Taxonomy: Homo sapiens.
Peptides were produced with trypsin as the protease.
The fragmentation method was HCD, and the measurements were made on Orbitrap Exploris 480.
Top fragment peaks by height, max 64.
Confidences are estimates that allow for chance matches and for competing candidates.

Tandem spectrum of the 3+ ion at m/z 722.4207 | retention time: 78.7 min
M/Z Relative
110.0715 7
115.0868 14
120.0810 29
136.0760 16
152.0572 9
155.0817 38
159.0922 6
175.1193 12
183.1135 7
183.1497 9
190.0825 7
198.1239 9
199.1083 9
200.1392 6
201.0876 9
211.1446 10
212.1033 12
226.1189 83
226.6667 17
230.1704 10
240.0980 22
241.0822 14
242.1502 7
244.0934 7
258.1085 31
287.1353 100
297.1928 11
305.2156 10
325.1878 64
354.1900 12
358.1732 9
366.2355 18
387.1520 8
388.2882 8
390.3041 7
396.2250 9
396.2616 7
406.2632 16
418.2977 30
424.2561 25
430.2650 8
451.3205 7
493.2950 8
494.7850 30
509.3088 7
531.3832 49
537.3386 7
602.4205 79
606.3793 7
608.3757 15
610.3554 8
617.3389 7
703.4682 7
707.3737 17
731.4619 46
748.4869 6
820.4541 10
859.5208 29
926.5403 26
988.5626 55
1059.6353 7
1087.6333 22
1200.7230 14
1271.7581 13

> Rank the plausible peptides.
1) [+304.2071]-LLAEQEVLAPQVVLAPGGG (very strong, 99%)

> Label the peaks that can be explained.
{"287.14": "y4", "226.12": "int APG", "602.42": "b3", "325.19": "int PQV", "988.56": "b6", "531.38": "b2", "731.46": "b4", "418.30": "b1", "859.52": "b5", "424.26": "int PQVV", "1087.63": "b7", "608.38": "int PQVVLA", "1200.72": "b8", "1271.76": "b9", "212.10": "int PGG", "305.22": "tag ion", "396.23": "int APQV", "358.17": "y5", "387.15": "int EQE", "190.08": "y3", "1059.64": "a7", "703.47": "a4", "390.30": "a1", "537.34": "int PQVVL"}

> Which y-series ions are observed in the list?
y3, y4 and y5.

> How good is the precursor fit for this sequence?
By calculation the m/z is 722.4215, which means an error of -1.2 ppm.

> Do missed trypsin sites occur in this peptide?
Missed cleavages: none.